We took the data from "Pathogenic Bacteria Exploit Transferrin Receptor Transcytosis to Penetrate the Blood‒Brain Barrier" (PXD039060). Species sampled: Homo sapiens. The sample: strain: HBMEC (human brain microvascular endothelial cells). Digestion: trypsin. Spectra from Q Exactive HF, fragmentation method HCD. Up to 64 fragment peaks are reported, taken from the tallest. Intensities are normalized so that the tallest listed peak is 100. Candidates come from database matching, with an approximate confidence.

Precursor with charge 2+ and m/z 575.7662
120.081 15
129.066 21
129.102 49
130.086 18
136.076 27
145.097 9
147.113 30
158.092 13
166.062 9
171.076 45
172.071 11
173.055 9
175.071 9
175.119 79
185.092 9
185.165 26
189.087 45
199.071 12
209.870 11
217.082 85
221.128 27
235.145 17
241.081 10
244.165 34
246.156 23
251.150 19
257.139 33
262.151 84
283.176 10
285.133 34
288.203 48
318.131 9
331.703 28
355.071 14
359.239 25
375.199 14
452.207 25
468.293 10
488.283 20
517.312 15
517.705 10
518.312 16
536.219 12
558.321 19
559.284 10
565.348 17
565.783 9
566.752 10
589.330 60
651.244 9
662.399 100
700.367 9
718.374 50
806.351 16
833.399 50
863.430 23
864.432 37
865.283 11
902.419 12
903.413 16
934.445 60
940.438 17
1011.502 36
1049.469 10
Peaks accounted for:
175.119 → y1
246.156 → y2
359.239 → y3
488.283 → y4
589.330 → y5
718.374 → y6
833.399 → y7
934.445 → y8
1049.469 → y9
217.082 → b2
318.131 → b3
158.092 → y1-NH3
700.367 → y6-H2O
199.071 → b2-H2O
189.087 → a2
Matches: {"TDTDETELAR": "99%"}
Precursor mass error: +2.5 ppm | Intensity explained: 33% | Species: Homo sapiens | Precursor neutral mass: 1149.518 Da | Residues whose order the peaks leave open: none